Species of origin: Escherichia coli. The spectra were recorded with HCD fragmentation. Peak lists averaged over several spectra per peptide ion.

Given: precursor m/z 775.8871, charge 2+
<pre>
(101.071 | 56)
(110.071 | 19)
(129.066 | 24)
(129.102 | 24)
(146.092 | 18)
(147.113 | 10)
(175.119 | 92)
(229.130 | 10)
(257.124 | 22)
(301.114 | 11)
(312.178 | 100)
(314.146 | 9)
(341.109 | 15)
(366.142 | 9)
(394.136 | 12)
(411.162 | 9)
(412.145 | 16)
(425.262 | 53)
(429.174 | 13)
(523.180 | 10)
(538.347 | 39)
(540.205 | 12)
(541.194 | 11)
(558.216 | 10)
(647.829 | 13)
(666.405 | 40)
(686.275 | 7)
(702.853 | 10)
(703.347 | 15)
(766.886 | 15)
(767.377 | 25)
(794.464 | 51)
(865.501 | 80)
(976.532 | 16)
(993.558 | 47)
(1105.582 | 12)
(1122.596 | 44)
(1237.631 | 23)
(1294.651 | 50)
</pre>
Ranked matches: {"AGQGDEQAQQLIHR": "secure"}
Mods: none; Elemental formula: C63H103N23O23; Calculated mass: 1549.7597 Da; Share of listed intensity explained: 91%; Backbone bonds with an ion: 12 of 13; From protein: N-acetylmannosamine kinase (nanK, P45425); Protein positions: 203-216; Order not shown by the fragments: A1-G2
Fragment assignments:
- y1, 175.119
- y2, 312.178
- y3, 425.262
- y4, 538.347
- y5, 666.405
- y6, 794.464
- y7, 865.501
- y8, 993.558
- y9, 1122.596
- y10, 1237.631
- y11, 1294.651
- y11²⁺, 647.829
- b2, 129.066
- b3, 257.124
- b4, 314.146
- b5, 429.174
- b6, 558.216
- b7, 686.275
- y8-NH3, 976.532
- y9-NH3, 1105.582
- y12-H2O²⁺, 702.853
- y12-NH3²⁺, 703.347
- b5-H2O, 411.162
- b5-NH3, 412.145
- b6-H2O, 540.205
- b6-NH3, 541.194
- a2, 101.071
- a3, 229.130
- prec-H2O²⁺, 766.886
- prec-NH3²⁺, 767.377
- int(QGD), 301.114
- imm. H, 110.071